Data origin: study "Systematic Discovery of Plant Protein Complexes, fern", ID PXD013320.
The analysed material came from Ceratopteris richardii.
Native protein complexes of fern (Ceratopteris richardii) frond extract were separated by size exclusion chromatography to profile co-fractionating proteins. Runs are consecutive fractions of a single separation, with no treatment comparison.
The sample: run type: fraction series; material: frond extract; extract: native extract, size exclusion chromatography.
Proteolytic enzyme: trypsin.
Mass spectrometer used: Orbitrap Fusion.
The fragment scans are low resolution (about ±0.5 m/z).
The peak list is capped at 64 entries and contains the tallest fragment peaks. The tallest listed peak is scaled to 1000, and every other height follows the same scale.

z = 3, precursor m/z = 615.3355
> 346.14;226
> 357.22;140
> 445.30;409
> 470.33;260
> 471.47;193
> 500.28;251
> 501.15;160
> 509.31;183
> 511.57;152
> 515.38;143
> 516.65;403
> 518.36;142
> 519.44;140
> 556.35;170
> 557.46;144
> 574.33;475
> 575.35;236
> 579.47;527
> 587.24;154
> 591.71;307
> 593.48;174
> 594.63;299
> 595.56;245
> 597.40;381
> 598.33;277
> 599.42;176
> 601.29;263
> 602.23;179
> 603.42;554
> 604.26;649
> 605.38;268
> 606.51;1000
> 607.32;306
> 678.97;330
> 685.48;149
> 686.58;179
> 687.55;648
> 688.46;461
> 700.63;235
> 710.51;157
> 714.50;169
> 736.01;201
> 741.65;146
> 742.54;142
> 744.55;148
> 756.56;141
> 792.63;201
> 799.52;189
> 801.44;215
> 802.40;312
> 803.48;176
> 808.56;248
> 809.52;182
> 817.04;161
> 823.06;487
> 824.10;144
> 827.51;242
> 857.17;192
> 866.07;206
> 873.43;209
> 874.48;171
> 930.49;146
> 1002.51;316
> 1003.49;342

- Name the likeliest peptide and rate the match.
  IDKLPFLNTDLEVNGR [almost certain, 99%]

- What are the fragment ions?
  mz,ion
687.55,y6+
579.47,b10++
574.33,y5+
445.30,y4+
802.40,y7+
470.33,b4+
808.56,y14++
827.51,b7+
575.35,y5+ 13C
700.63,b12++
346.14,y3+
866.07,y15++
799.52,a7+ or y14-H2O++
509.31,y9++
803.48,y7+ 13C
556.35,y5-H2O+
714.50,b6+
744.55,y13++
357.22,b3+

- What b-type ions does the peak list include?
  b3, b4, b6, b7, b10 and b12.

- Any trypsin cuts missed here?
  1 missed, following K3.

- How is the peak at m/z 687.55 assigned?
  The peak at m/z 687.55 belongs to y6+, i.e. the last 6 residues (LEVNGR), charge 1+.